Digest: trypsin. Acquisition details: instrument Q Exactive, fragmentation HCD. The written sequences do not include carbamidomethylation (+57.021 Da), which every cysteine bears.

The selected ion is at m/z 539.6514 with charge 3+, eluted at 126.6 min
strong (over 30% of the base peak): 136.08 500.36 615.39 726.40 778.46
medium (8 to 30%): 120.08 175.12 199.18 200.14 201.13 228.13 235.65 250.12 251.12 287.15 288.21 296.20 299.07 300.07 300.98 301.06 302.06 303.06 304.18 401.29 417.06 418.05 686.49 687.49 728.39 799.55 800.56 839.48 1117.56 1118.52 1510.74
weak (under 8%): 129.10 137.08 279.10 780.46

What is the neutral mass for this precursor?
Using (m/z − 1.00728) × 3, the mass is 1615.932 Da.

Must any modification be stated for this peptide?
No, there is none to report.

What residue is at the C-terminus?
Arginine, written R.

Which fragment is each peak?
175.12 -> y1+ +R, 288.21 -> y2+ +I, 401.29 -> y3+ +L, 500.36 -> y4+ +V, 615.39 -> y5+ +D, 778.46 -> y6+ +Y, 304.18 -> b2+ +FR, 726.40 -> b6+, 839.48 -> b7+ +I, 1117.56 -> b9+ +YD, 287.15 -> b2-NH3+, 279.10 -> YD internal, 120.08 -> imm F, 136.08 -> imm Y, 137.08 -> imm Y iso1

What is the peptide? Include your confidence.
FRPPLDIYDVLIR - 0.99